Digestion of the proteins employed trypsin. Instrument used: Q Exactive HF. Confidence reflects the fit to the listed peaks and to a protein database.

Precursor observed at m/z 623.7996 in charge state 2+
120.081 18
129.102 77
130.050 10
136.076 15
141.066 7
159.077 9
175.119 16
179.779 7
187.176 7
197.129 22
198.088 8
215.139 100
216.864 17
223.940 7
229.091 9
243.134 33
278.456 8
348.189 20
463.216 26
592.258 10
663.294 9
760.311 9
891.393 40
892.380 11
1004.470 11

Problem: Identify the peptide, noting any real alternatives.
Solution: ELLGGNAEDNSK (firm)

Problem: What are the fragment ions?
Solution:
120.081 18 ?
129.102 77 y1-H2O
130.050 10 ?
136.076 15 ?
141.066 7 ?
159.077 9 ?
175.119 16 ?
179.779 7 ?
187.176 7 ?
197.129 22 ?
198.088 8 ?
215.139 100 a2
216.864 17 ?
223.940 7 ?
229.091 9 ?
243.134 33 b2
278.456 8 ?
348.189 20 y3
463.216 26 y4
592.258 10 y5
663.294 9 y6
760.311 9 y7-NH3
891.393 40 y9
892.380 11 ?
1004.470 11 y10

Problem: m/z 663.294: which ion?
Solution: The peak at m/z 663.294 belongs to y6, i.e. the last 6 residues (AEDNSK), charge 1+.

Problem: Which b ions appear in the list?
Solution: b2.